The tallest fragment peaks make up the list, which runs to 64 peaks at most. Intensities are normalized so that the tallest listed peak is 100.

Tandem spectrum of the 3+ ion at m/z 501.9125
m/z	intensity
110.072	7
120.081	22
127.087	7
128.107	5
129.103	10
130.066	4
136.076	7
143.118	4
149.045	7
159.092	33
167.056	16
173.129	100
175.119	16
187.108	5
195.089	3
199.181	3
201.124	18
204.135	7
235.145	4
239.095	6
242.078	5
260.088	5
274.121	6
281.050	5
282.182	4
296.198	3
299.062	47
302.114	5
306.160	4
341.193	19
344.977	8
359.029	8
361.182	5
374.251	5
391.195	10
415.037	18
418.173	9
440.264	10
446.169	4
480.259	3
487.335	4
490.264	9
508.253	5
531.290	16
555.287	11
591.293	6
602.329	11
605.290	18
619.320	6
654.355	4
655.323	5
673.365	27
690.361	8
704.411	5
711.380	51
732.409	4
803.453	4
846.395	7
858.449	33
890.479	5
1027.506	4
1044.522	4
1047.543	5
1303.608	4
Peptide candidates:
* SIGSDWFGVDVHGK, 99%
Formula: C68H98N18O21 | Theoretical neutral mass: 1502.7154 Da | Precursor mass error: +0.2 ppm | Bonds covered: 9 of 13 | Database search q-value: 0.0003 | Source protein: Glyoxylate/hydroxypyruvate reductase B (ghrB, A0A7H8UBI4) | Residues: 133-146 | Observed mass: 1502.716 Da | Residues the ladder does not order: S1-I2, G3-D5, G13-K14
Interpreted peaks: 204.14: y2 +GK, 341.19: y3 +H, 440.26: y4 +V, 555.29: y5 +D, 654.36: y6 +V, 711.38: y7 +G, 858.45: y8 +F, 1044.52: y9 +W, 1303.61: y12 +GSD, 201.12: b2 +SI, 129.10: y1-H2O, 187.11: y2-NH3, 1027.51: y9-NH3, 173.13: a2, 195.09: int(HG), 242.08: int(GSD-H2O), 260.09: int(GSD), 274.12: int(DW-CO), 302.11: int(DW), 446.17: int(GSDW), 110.07: immonium H, 120.08: immonium F, 159.09: immonium W

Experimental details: The sample comes from Enterobacter cloacae. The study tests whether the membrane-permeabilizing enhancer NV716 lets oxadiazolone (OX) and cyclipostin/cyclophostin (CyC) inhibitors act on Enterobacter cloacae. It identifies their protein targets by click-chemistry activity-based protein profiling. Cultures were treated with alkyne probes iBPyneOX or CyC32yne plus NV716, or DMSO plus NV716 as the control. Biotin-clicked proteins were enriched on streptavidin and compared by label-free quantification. The sample: strain: ATCC 23355; material: cell lysate; extract: streptavidin enrichment of click-labelled proteins. Enzyme used for proteolysis: trypsin. Run on Q Exactive Plus. Processing: isotope clusters collapsed and converted to charge 1; other peaks left as measured.